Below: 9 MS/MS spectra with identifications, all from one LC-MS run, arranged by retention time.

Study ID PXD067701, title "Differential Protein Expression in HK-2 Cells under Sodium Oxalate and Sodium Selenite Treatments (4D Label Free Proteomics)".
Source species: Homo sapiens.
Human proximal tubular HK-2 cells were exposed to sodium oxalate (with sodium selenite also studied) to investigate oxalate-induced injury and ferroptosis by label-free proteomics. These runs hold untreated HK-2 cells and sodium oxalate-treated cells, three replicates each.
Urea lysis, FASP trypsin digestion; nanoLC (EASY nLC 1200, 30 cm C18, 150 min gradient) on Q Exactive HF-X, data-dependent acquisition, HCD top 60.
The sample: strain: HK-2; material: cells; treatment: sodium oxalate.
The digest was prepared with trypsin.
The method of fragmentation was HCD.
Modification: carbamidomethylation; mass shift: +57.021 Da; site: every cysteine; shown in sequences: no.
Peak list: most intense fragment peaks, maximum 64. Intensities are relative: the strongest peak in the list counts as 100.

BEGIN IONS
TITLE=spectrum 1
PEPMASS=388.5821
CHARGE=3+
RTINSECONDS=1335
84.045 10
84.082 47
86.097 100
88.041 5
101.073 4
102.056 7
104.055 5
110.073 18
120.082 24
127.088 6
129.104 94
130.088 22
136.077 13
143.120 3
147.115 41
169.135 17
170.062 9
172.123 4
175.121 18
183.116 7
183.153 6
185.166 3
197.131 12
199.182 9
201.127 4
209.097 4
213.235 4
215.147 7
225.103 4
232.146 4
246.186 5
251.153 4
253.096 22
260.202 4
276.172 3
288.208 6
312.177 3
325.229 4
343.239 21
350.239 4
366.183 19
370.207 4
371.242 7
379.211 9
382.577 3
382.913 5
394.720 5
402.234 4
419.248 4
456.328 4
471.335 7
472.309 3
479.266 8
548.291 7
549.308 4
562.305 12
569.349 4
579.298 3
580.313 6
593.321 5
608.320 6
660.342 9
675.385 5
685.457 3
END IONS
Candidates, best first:
1. DHLLTLKPVK (high)
Mods: none | Share of listed intensity explained: 67% | Species: Homo sapiens
Peak assignments: 147.115 -> y1, 246.186 -> y2, 343.239 -> y3, 172.123 -> y3^2, 471.335 -> y4, 456.328 -> y8^2, 350.239 -> y9^3, 253.096 -> b2, 366.183 -> b3, 479.266 -> b4, 580.313 -> b5, 129.104 -> y1-H2O, 130.088 -> y1-NH3, 325.229 -> y3-H2O, 562.305 -> b5-H2O, 675.385 -> b6-H2O, 88.041 -> a1, 225.103 -> a2, 382.577 -> p-H2O^3, 382.913 -> p-NH3^3, 169.135 -> int. PV-CO, 197.131 -> int. PV, 251.153 -> int. HL, 84.082 -> imm K-NH3, 86.097 -> imm L/I, 110.073 -> imm H

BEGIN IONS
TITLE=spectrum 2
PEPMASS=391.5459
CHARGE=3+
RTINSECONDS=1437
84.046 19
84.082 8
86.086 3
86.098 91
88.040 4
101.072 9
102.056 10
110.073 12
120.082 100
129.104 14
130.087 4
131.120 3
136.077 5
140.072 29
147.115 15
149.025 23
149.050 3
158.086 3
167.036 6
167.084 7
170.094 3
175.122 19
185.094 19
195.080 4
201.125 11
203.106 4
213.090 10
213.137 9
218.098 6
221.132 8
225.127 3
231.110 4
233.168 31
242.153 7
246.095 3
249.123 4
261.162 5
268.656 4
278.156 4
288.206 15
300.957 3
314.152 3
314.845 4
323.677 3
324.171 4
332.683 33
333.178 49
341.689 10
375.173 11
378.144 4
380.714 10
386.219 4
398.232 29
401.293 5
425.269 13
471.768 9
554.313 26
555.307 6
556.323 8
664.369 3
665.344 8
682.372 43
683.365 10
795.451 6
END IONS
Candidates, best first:
1. ETFIQEHLR (high)
Mods: none | Share of listed intensity explained: 68% | Species: Homo sapiens
Peak assignments: 175.122 -> y1, 288.206 -> y2, 425.269 -> y3, 213.137 -> y3^2, 554.313 -> y4, 682.372 -> y5, 341.689 -> y5^2, 795.451 -> y6, 398.232 -> y6^2, 471.768 -> y7^2, 314.845 -> y7^3, 268.656 -> y4-H2O^2, 664.369 -> y5-H2O, 665.344 -> y5-NH3, 332.683 -> y5-H2O^2, 333.178 -> y5-NH3^2, 213.090 -> b2-H2O, 102.056 -> a1, 203.106 -> a2, 233.168 -> int. FI-CO, 242.153 -> int. IQ, 261.162 -> int. FI, 84.046 -> imm E-H2O, 86.098 -> imm L/I, 101.072 -> imm Q, 110.073 -> imm H, 120.082 -> imm F

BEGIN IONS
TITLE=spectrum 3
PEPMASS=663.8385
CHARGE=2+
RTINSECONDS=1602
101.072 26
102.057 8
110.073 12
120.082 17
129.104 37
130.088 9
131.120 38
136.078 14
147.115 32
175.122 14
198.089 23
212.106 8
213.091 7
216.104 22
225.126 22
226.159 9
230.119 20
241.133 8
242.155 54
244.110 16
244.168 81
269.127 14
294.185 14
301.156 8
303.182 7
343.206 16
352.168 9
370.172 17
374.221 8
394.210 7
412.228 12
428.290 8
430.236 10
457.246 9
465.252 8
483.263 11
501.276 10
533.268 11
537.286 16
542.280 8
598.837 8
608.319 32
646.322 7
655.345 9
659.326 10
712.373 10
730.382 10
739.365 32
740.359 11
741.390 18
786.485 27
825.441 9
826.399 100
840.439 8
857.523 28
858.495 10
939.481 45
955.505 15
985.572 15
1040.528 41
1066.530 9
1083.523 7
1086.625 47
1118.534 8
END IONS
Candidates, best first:
1. AGSATLSMAYAGAR (high)
Mods: none | Share of listed intensity explained: 36% | Species: Homo sapiens
Peak assignments: 175.122 -> y1, 303.182 -> y3, 374.221 -> y4, 537.286 -> y5, 608.319 -> y6, 739.365 -> y7, 826.399 -> y8, 939.481 -> y9, 1040.528 -> y10, 216.104 -> b3, 501.276 -> b6, 198.089 -> b3-H2O, 269.127 -> b4-H2O, 370.172 -> b5-H2O, 483.263 -> b6-H2O, 101.072 -> a2, 136.078 -> imm Y

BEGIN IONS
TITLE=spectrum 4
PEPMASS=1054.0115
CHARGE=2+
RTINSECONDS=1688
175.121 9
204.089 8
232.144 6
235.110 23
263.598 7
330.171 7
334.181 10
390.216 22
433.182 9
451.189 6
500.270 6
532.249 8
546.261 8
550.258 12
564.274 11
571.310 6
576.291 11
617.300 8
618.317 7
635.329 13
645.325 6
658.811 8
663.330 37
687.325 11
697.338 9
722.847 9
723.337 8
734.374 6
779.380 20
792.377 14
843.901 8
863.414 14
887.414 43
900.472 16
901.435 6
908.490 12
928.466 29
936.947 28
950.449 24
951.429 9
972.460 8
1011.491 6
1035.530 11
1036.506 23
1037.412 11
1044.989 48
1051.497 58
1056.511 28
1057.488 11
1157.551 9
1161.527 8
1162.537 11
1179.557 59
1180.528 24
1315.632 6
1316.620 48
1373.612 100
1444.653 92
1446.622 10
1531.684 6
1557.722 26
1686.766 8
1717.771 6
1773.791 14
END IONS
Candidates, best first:
1. YAVSELAGHQTSAESWGTGR (high)
Mods: none | Share of listed intensity explained: 79% | Species: Homo sapiens
Peak assignments: 175.121 -> y1, 232.144 -> y2, 390.216 -> y4, 576.291 -> y5, 792.377 -> y7, 863.414 -> y8, 950.449 -> y9, 1051.497 -> y10, 1179.557 -> y11, 1316.620 -> y12, 658.811 -> y12^2, 1373.612 -> y13, 687.325 -> y13^2, 1557.722 -> y15, 779.380 -> y15^2, 1686.766 -> y16, 843.901 -> y16^2, 1773.791 -> y17, 887.414 -> y17^2, 936.947 -> y18^2, 972.460 -> y19^2, 235.110 -> b2, 334.181 -> b3, 550.258 -> b5, 663.330 -> b6, 734.374 -> b7, 928.466 -> b9, 1056.511 -> b10, 1157.551 -> b11, 1315.632 -> b13, 1444.653 -> b14, 722.847 -> b14^2, 1531.684 -> b15, 1717.771 -> b16, 1161.527 -> y11-H2O, 1162.537 -> y11-NH3, 532.249 -> b5-H2O, 645.325 -> b6-H2O, 1044.989 -> p-H2O^2, 330.171 -> int. SEL

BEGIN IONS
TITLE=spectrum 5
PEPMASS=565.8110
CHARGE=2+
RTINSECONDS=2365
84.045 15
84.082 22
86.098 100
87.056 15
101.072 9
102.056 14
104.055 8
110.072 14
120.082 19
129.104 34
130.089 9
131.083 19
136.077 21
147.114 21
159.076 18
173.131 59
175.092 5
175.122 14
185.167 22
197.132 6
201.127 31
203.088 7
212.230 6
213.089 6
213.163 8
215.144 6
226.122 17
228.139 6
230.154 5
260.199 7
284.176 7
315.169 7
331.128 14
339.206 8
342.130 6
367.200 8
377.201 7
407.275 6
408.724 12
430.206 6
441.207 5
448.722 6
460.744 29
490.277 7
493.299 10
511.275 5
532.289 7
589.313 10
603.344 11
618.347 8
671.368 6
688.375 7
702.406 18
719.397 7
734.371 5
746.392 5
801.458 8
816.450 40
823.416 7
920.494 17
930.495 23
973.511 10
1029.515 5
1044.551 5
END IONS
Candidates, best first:
1. SINPTQLMAR (high)
Mods: none | Share of listed intensity explained: 40% | Species: Homo sapiens
Peak assignments: 175.122 -> y1, 377.201 -> y3, 618.347 -> y5, 719.397 -> y6, 816.450 -> y7, 408.724 -> y7^2, 930.495 -> y8, 201.127 -> b2, 315.169 -> b3, 173.131 -> a2, 84.045 -> imm Q-NH3, 86.098 -> imm L/I, 87.056 -> imm N, 101.072 -> imm Q, 104.055 -> imm M

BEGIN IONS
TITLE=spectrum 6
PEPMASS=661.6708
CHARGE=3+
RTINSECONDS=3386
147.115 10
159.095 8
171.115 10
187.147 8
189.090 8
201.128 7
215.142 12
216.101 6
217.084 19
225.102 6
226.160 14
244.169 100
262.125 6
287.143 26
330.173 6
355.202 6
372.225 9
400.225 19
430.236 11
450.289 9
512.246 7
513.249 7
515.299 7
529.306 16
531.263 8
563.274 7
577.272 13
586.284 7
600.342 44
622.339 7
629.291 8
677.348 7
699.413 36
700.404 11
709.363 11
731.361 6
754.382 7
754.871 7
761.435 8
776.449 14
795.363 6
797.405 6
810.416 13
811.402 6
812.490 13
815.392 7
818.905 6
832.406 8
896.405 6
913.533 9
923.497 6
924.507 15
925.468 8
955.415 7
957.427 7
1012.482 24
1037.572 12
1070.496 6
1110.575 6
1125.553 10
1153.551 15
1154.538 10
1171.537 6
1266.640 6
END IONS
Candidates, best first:
1. TDLEK[Carbamyl]DIISDTSGDFRK (fairly high)
Mods: carbamylation on K5 | Share of listed intensity explained: 20%
Peak assignments: 147.115 -> y1, 450.289 -> y3, 622.339 -> y5, 709.363 -> y6, 810.416 -> y7, 1012.482 -> y9, 1125.553 -> y10, 563.274 -> y10^2, 677.348 -> y12^2, 217.084 -> b2, 330.173 -> b3, 754.382 -> y13-NH3^2, 818.905 -> y14-NH3^2, 629.291 -> b11-NH3^2, 189.090 -> a2

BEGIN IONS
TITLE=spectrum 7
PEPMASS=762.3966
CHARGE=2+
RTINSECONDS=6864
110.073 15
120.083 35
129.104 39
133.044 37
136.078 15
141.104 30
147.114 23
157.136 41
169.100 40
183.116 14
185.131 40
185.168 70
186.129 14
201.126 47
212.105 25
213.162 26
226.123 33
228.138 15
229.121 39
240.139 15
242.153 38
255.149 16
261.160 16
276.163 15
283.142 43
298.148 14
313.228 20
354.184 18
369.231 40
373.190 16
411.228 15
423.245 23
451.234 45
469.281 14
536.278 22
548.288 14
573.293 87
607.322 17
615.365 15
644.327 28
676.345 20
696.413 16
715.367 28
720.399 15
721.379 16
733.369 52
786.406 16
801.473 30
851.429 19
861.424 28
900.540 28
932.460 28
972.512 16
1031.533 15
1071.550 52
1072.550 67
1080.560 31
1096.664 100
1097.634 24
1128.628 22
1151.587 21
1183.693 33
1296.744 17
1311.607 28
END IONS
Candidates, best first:
1. VICATQMLESMIK (fairly high)
Mods: only the fixed ones | Share of listed intensity explained: 19% | Species: Homo sapiens
Peak assignments: 147.114 -> y1, 607.322 -> y5, 720.399 -> y6, 851.429 -> y7, 1080.560 -> y9, 1151.587 -> y10, 1311.607 -> y11, 213.162 -> b2, 373.190 -> b3, 129.104 -> y1-H2O, 185.168 -> a2, 133.044 -> imm C(cam)

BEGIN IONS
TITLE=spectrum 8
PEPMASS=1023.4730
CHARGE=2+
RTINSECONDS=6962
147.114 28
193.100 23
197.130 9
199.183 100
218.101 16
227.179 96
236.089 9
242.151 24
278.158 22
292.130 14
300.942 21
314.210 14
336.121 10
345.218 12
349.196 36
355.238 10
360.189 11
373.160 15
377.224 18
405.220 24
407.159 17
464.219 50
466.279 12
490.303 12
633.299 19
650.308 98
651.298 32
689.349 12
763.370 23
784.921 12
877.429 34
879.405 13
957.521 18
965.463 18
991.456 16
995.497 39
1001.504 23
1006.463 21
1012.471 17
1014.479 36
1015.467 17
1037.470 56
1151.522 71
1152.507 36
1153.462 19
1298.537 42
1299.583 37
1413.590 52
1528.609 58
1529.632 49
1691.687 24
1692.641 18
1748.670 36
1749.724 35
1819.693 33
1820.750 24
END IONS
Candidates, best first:
1. LLAGYDDFNCNIWDAMK (high)
Mods: only the fixed ones | Share of listed intensity explained: 56% | Species: Homo sapiens
Peak assignments: 147.114 -> y1, 278.158 -> y2, 349.196 -> y3, 464.219 -> y4, 650.308 -> y5, 763.370 -> y6, 877.429 -> y7, 1037.470 -> y8, 1151.522 -> y9, 1413.590 -> y11, 1528.609 -> y12, 1691.687 -> y13, 1748.670 -> y14, 227.179 -> b2, 355.238 -> b4, 991.456 -> b9-H2O, 199.183 -> a2, 1014.479 -> p-H2O^2, 242.151 -> int. LAG, 292.130 -> int. AGY, 336.121 -> int. GYD, 407.159 -> int. AGYD

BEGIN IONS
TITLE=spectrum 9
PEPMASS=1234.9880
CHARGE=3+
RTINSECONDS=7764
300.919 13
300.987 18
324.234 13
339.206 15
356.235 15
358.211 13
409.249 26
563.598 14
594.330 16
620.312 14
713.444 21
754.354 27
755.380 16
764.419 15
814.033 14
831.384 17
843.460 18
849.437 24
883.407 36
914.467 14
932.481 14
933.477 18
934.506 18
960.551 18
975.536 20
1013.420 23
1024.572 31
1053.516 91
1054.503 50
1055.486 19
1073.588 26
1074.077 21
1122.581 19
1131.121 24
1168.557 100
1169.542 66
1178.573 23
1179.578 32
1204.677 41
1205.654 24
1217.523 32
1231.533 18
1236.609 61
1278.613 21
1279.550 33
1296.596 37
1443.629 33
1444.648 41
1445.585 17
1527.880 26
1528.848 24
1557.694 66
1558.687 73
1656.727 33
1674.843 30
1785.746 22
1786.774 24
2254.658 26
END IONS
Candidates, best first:
1. LNKPFLFDTKPLIVQYEVNFQN[Deamidated]GIECGGAYVK (fairly high)
Mods: deamidation on N22 | Share of listed intensity explained: 44% | Species: Homo sapiens
Peak assignments: 409.249 -> y3, 594.330 -> y6, 754.354 -> y7, 883.407 -> y8, 1053.516 -> y10, 1168.557 -> y11, 1296.596 -> y12, 1443.629 -> y13, 1557.694 -> y14, 356.235 -> b3, 713.444 -> b6, 975.536 -> b8, 1204.677 -> b10, 1527.880 -> b13, 1073.588 -> b18^2, 1279.550 -> y12-NH3, 339.206 -> b3-NH3, 843.460 -> b7-NH3, 620.312 -> int. PFLFD, 1558.687 -> y14 iso1